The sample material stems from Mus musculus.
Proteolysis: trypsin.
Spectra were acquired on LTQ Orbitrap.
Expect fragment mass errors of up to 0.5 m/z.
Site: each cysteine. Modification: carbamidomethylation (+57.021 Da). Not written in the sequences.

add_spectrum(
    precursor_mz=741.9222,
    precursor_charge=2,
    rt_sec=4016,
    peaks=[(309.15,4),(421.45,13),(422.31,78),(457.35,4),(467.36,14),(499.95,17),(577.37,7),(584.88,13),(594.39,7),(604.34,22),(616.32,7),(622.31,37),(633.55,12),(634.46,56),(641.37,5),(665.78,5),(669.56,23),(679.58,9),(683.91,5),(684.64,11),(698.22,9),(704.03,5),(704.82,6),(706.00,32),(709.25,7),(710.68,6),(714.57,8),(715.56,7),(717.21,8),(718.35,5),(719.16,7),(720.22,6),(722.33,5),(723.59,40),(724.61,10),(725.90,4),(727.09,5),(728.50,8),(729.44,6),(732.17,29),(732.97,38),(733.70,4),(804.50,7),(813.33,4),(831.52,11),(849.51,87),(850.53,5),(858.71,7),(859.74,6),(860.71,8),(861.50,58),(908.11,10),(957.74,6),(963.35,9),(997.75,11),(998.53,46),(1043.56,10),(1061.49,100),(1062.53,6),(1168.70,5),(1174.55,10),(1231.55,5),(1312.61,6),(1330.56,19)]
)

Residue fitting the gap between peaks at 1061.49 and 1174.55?
A gap of 113.06 fits leucine or isoleucine (L/I), residue mass 113.08.

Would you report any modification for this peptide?
Yes. Reportable: a heavy SILAC label on K16.

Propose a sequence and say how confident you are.
GSGLGLHGAVPDIGVK[Label:13C(6)]
ID confidence: 99%

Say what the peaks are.
309.15: y(3); 422.31: y(4); 457.35: a(6); 467.36: b(6)-H2O; 499.95: y(10)++; 584.88: y(12)++; 594.39: a(7); 604.34: b(7)-H2O; 622.31: b(7); 634.46: y(6); 641.37: y(13)++; 722.33: a(9); 732.97: parent-H2O++; 804.50: y(8); 831.52: b(10)-H2O; 849.51: b(10); 850.53: b(10) iso1; 861.50: y(9); 998.53: y(10); 1043.56: b(12)-H2O; 1061.49: b(12); 1062.53: b(12) iso1; 1168.70: y(12); 1174.55: b(13); 1231.55: b(14); 1312.61: b(15)-H2O; 1330.56: b(15)

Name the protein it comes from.
AHNAK nucleoprotein (Ahnak, E9Q616), residues 5302 to 5317.